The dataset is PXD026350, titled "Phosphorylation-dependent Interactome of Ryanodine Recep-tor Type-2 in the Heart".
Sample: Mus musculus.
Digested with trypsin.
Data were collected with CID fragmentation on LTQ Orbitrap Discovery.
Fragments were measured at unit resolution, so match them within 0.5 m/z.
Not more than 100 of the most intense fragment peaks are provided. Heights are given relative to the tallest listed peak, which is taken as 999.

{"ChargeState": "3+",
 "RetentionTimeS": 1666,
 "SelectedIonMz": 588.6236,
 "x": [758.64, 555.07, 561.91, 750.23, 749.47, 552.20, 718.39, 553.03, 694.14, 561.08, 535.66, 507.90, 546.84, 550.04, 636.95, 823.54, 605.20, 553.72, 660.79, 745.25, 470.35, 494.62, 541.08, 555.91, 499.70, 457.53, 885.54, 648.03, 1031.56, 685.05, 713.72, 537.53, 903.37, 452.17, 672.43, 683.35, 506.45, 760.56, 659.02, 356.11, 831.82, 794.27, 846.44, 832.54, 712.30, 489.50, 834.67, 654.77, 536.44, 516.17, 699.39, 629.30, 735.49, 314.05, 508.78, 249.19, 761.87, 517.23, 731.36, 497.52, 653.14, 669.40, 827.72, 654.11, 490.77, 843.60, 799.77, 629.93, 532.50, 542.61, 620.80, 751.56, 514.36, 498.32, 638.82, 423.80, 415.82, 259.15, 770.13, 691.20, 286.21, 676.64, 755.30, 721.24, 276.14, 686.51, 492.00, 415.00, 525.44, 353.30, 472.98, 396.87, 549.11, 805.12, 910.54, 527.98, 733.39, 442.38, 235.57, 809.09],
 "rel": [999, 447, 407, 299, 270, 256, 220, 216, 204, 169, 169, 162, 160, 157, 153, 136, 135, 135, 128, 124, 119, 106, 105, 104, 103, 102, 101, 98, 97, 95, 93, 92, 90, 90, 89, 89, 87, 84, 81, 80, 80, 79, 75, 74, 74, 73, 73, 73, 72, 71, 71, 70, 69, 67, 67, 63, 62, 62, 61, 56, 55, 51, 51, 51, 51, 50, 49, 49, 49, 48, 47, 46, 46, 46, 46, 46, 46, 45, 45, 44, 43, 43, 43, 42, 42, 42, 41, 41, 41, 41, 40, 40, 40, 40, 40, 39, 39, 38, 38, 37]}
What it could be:
1) TM[Oxidation]ENLKQGQFTH[Carbamidomethyl]TR (90%)
PTMs: oxidation on M2 and carbamidomethylation on H12 | Chemical formula: C73H118N24O25S | Monoisotopic mass: 1762.8421 Da | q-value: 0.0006 | Protein match: Ryanodine receptor 2 (Ryr2, E9Q401) | Residues: 3070-3083 | Order taken from the database: F10-T11, T13-R14
Matched peaks: 758.64 -> y12^2; 555.07 -> y13^3; 718.39 -> y5; 694.14 -> y11^2; 636.95 -> y10^2; 605.20 -> b5; 745.25 -> b12^2; 470.35 -> y3; 648.03 -> b11^2; 1031.56 -> y8; 903.37 -> y7; 452.17 -> y7^2 or y3-H2O; 831.82 -> y13^2; 846.44 -> y6; 249.19 -> b2; 276.14 -> y2; 733.39 -> b6